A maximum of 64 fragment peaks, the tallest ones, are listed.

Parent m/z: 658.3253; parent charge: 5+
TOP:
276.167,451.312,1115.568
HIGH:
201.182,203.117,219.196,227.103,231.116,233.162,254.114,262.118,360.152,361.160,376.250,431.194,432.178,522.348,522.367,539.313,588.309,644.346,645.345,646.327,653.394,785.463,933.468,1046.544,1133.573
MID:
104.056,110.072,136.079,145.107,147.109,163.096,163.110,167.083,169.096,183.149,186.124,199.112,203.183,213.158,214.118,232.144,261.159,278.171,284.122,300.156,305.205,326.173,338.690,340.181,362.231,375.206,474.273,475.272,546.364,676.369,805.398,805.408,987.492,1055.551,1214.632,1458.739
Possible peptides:
1) (+304.21)-AYHEQLSVPEITNAVFEPSSMMAK(+304.21) (firm, 99%)
Modified residues: an iTRAQ 8-plex tag on the N-terminus and an iTRAQ 8-plex tag on K24 | Calculated mass: 3286.6827 Da | Mass error: -28.1 ppm | Explained intensity: 30% | Cleavages seen: 12 of 23 | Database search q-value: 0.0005 | Protein match: Tubulin alpha chain (Ahy_B10g106512, A0A444XB67) | Observed mass: 3286.590 Da
Marked peaks:
451.312  y1 +K(+304.21)
522.348  y2 +A
653.394  y3 +M
1055.551  y7
376.250  b1 +(+304.21)-A
539.313  b2 +Y
676.369  b3 +H
338.690  b3(2+)
805.408  b4 +E
933.468  b5 +Q
1046.544  b6 +L
1133.573  b7 +S
1458.739  b10 +VPE
1115.568  b7-H2O
1214.632  b8-H2O
110.072  imm H

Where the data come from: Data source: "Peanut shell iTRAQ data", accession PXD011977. Taxonomy: Arachis hypogaea. Conditions of this sample: run type: fraction series; material: shell; extract: high-pH reversed-phase peptide fraction; itraq channels: mixed treatment conditions. Digestion protease: trypsin. The data come from TripleTOF 5600.